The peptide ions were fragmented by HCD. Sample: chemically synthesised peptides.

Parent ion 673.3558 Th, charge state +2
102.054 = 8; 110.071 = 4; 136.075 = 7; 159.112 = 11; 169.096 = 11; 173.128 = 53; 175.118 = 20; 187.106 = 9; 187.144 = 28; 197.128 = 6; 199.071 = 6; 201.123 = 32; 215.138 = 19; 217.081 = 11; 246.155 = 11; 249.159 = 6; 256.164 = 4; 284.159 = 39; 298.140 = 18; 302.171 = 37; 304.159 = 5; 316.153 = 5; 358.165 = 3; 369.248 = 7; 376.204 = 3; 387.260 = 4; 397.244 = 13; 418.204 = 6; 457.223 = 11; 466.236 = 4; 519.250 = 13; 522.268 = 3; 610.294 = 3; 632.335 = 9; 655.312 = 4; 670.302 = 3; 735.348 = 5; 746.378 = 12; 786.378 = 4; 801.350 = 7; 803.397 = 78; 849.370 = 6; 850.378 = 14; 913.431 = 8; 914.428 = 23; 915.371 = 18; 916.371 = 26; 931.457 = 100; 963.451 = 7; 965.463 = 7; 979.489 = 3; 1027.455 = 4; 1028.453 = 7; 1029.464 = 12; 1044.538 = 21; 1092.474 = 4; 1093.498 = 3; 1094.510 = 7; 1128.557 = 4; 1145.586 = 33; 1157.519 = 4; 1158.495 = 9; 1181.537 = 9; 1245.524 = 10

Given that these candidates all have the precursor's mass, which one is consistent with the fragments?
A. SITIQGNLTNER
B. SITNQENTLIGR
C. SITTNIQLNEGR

Pick A, SITIQGNLTNER.

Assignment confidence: very high, 99%
Fragment annotation: imm(E) (102.054) | a2 (173.128) | y1 (175.118) | int IT-28 (187.144) | int IT-18 (197.128) | b2 (201.123) | int IT (215.138) | b3-18 (284.159) | b3 (302.171) | y2 (304.159) | b4-18 (397.244) | y3 (418.204) | y8-18^2 (457.223) | y8^2 (466.236) | y4 (519.250) | y5 (632.335) | y6 (746.378) | y7-17 (786.378) | y7 (803.397) | y8-17 (914.428) | y8 (931.457) | y9 (1044.538) | y10-17 (1128.557) | y10 (1145.586)